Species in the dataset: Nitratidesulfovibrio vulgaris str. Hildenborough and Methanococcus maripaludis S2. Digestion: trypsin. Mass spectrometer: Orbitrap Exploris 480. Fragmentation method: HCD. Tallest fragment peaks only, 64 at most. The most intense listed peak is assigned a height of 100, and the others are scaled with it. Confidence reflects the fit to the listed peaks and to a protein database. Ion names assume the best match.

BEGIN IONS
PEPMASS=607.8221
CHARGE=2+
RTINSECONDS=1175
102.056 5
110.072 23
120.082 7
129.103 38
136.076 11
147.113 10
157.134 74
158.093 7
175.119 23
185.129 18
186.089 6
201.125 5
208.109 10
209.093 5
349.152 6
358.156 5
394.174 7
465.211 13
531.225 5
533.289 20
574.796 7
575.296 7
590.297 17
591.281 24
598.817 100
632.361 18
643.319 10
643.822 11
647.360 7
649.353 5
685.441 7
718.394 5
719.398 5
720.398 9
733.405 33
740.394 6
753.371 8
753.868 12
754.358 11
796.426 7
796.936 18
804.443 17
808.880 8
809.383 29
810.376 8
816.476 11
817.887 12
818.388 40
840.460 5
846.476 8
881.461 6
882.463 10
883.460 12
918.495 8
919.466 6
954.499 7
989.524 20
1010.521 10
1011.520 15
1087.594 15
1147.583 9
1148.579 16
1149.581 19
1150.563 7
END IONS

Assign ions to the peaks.
y1-NH3 at 158.093, y1 at 175.119, b2-H2O at 208.109, b2-NH3 at 209.093, b4-NH3 at 394.174, b5-NH3 at 465.211, y4 at 533.289, parent-H2O++ at 598.817, y5 at 632.361, y6 at 733.405, y7 at 804.443, y8 at 918.495, y9 at 989.524

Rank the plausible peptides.
QPANATVMNLR
Match probability: 0.99
Could also be: none found

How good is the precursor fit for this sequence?
Calc. m/z 607.8191, error +4.9 ppm.

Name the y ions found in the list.
y1, y4, y5, y6, y7, y8 and y9.

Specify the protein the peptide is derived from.
Carbamoyl phosphate synthase large chain (carB, Q72FQ1, Nitratidesulfovibrio vulgaris), residues 693 to 703.

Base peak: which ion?
The peak at m/z 598.817 comes from parent-H2O++, that is, the whole peptide after loss of water.